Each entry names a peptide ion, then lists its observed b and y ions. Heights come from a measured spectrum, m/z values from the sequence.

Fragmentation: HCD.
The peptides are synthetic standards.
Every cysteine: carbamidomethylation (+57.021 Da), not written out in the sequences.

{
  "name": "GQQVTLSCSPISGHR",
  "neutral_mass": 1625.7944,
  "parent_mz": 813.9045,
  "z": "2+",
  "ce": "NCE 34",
  "peakList": [[175.119,473,"y1"],[186.087,303,"b2"],[312.178,79,"y2"],[314.146,454,"b3"],[369.199,76,"y3"],[413.214,69,"b4"],[456.231,123,"y4"],[514.262,50,"b5"],[666.368,236,"y6"],[753.400,247,"y7"],[874.409,56,"b8"],[913.431,323,"y8"],[1000.463,959,"y9"],[1113.547,520,"y10"],[1214.595,999,"y11"],[1313.663,293,"y12"],[1441.722,68,"y13"]]
}

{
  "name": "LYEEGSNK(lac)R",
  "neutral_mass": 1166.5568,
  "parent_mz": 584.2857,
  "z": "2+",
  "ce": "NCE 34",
  "peakList": [[175.119,80,"y1"],[277.155,222,"b2"],[288.659,5,"y4++"],[317.169,17,"y5++"],[375.235,40,"y2"],[381.691,3,"y6++"],[406.197,40,"b3"],[446.212,3,"y7++"],[489.278,62,"y3"],[527.744,11,"y8++"],[535.240,5,"b4"],[576.310,86,"y4"],[633.331,504,"y5"],[762.374,553,"y6"],[891.417,999,"y7"],[1054.480,223,"y8"]]
}

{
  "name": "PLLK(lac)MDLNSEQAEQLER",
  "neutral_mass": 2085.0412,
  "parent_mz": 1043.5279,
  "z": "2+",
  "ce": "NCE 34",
  "peakList": [[175.119,678,"y1"],[211.144,999,"b2"],[304.162,172,"y2"],[324.228,315,"b3"],[524.344,361,"b4"],[545.304,139,"y4"],[745.384,115,"y6"],[1089.517,321,"y9"],[1203.560,342,"y10"],[1316.644,200,"y11"],[1431.671,298,"y12"]]
}

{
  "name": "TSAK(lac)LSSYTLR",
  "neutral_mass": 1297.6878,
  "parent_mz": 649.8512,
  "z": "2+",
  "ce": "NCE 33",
  "peakList": [[175.119,120,"y1"],[189.087,105,"b2"],[260.124,23,"b3"],[288.203,31,"y2"],[389.251,51,"y3"],[460.240,125,"b4"],[520.293,37,"y8++"],[552.314,58,"y4"],[555.811,12,"y9++"],[573.324,19,"b5"],[639.346,185,"y5"],[726.378,983,"y6"],[839.462,999,"y7"],[1039.578,334,"y8"],[1110.615,267,"y9"],[1197.647,27,"y10"]]
}

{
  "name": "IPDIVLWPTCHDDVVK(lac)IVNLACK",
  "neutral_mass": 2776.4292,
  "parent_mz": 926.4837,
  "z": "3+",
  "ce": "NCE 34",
  "peakList": [[147.113,551,"y1"],[211.144,268,"b2"],[326.171,999,"b3"],[538.324,296,"b5"],[1116.645,420,"y9"]]
}

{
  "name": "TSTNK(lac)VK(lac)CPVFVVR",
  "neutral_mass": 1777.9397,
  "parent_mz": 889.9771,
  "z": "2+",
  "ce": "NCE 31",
  "peakList": [[175.119,468,"y1"],[189.087,92,"b2"],[274.187,275,"y2"],[290.135,39,"b3"],[373.256,325,"y3"],[404.178,136,"b4"],[452.243,9,"b7++"],[520.324,428,"y4"],[538.800,17,"y8++"],[604.294,563,"b5"],[619.393,59,"y5"],[703.362,216,"b6"],[716.445,999,"y6"],[876.476,8,"y7"],[903.478,51,"b7"]]
}

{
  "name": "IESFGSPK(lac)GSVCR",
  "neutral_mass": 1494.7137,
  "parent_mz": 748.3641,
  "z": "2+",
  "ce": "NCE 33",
  "peakList": [[175.119,477,"y1"],[243.134,999,"b2"],[330.166,439,"b3"],[510.251,166,"y9++"],[578.271,153,"y5"],[1019.494,932,"y9"]]
}

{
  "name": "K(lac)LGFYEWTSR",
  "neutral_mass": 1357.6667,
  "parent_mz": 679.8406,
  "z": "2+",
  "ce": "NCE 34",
  "peakList": [[175.119,228,"y1"],[262.151,35,"y2"],[314.207,161,"b2"],[363.199,53,"y3"],[371.229,161,"b3"],[549.269,137,"b8++"],[549.278,137,"y4"],[678.321,103,"y5"],[841.384,206,"y6"],[988.452,92,"y7"],[1045.474,999,"y8"],[1158.558,237,"y9"]]
}

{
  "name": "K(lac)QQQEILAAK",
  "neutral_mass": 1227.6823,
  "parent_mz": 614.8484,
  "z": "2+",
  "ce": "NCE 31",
  "peakList": [[147.113,418,"y1"],[218.150,999,"y2"],[289.187,376,"y3"],[329.182,473,"b2"],[357.674,8,"b5++"],[386.732,4,"y7++"],[402.271,238,"y4"],[450.761,6,"y8++"],[457.241,253,"b3"],[470.759,5,"b7++"],[506.277,43,"b8++"],[515.355,108,"y5"],[585.299,29,"b4"],[644.398,152,"y6"],[714.342,63,"b5"],[772.456,189,"y7"],[827.426,111,"b6"],[900.515,513,"y8"],[940.510,36,"b7"],[1011.547,213,"b8"],[1028.573,122,"y9"],[1082.584,15,"b9"]]
}